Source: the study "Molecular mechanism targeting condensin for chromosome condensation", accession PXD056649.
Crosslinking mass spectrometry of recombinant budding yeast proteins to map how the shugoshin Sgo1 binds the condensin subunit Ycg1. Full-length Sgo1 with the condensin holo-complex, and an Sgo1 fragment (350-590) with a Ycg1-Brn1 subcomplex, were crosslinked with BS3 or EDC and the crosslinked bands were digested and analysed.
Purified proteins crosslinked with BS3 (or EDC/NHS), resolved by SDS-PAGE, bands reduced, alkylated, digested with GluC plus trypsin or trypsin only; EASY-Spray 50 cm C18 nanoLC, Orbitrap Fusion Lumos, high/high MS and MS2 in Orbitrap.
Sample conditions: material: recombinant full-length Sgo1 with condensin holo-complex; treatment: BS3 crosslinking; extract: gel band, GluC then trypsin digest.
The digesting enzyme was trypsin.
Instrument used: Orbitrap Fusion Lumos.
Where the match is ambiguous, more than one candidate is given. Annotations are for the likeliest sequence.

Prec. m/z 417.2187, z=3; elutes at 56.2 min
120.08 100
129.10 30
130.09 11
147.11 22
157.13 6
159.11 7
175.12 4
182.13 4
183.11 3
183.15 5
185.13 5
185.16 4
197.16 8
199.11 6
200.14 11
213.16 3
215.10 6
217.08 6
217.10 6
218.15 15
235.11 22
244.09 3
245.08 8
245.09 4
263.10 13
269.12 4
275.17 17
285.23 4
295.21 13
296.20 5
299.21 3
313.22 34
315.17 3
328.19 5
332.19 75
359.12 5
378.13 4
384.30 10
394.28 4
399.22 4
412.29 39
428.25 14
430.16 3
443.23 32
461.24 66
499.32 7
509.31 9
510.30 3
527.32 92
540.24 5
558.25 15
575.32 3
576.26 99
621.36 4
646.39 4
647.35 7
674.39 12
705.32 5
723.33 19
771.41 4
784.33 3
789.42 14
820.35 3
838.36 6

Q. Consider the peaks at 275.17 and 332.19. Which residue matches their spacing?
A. The gap amounts to 57.02; the matching residue is glycine (G) at residue mass 57.02.

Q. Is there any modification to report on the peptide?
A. No modification to report.

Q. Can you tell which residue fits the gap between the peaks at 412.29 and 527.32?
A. Gap of 115.03 observed, consistent with residue mass 115.03 for aspartate (D).

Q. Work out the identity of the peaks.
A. 147.11 (y1), 218.15 (y2), 275.17 (y3), 332.19 (y4), 461.24 (y5), 576.26 (y6), 723.33 (y7), 838.36 (y8), 200.14 (b2), 313.22 (b3), 412.29 (b4), 527.32 (b5), 674.39 (b6), 789.42 (b7), 129.10 (y1-H2O), 130.09 (y1-NH3), 315.17 (y4-NH3), 443.23 (y5-H2O), 558.25 (y6-H2O), 705.32 (y7-H2O), 820.35 (y8-H2O), 182.13 (b2-H2O), 183.11 (b2-NH3), 295.21 (b3-H2O), 296.20 (b3-NH3), 394.28 (b4-H2O), 509.31 (b5-H2O), 510.30 (b5-NH3), 771.41 (b7-H2O), 285.23 (a3), 384.30 (a4), 499.32 (a5), 646.39 (a6), 157.13 (int AL-CO), 185.13 (int AL), 185.16 (int LV-CO), 213.16 (int LV), 215.10 (int VD), 217.08 (int DE-CO), 235.11 (int DF-CO), 244.09 (int EGG), 245.08 (int DE), 263.10 (int DF), 328.19 (int LVD), 359.12 (int DEGG), 378.13 (int DFD), 399.22 (int ALVD), 120.08 (imm F)

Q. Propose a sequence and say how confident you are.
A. KALVDFDEGGAK 0.99

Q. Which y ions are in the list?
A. y1, y2, y3, y4, y5, y6, y7 and y8.

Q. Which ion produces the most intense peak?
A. The identity of the m/z 120.08 peak is imm F: the immonium ion of phenylalanine.

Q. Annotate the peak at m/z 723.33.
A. m/z 723.33 is y7: the last 7 residues (FDEGGAK), charge 1+.